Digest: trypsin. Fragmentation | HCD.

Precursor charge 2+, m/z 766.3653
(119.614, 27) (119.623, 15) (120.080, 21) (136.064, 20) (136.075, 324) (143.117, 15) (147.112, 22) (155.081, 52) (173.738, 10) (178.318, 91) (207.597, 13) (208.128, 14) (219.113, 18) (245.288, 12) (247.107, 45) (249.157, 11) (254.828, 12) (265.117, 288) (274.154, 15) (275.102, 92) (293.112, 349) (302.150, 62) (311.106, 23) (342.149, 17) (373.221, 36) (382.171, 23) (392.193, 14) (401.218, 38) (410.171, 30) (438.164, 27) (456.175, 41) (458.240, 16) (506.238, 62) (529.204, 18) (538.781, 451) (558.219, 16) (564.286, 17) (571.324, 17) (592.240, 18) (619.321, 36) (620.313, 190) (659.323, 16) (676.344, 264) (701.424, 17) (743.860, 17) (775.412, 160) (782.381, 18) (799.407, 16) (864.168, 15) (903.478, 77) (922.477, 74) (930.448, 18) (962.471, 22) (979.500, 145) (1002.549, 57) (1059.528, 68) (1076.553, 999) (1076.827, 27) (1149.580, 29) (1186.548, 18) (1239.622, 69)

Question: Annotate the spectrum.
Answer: Imm-F (120.080), Imm-Y (136.075), y1 (147.112), int(PG) (155.081), a2 (265.117), b2-H2O (275.102), b2 (293.112), int(PGF) (302.150), y3 (392.193), int(PGFV) (401.218), b3-H2O (438.164), b3 (456.175), int(PGFVG) (458.240), y4 (506.238), y10(2+) (538.781), int(PGFVGL) (571.324), b5-H2O (592.240), y5 (619.321), y11(2+) (620.313), y6-NH3 (659.323), y6 (676.344), y7 (775.412), y8 (922.477), y9-NH3 (962.471), y9 (979.500), y10-NH3 (1059.528), y10 (1076.553), y11 (1239.622)

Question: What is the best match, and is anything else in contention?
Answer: {"EYYPGFVGLNNMK": "firm"}

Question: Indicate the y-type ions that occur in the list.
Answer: y1, y3, y4, y5, y6, y7, y8, y9, y10 and y11.

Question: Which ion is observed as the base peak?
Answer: The peak at m/z 1076.553 comes from y10, that is, the last 10 residues (PGFVGLNNMK), charge 1+.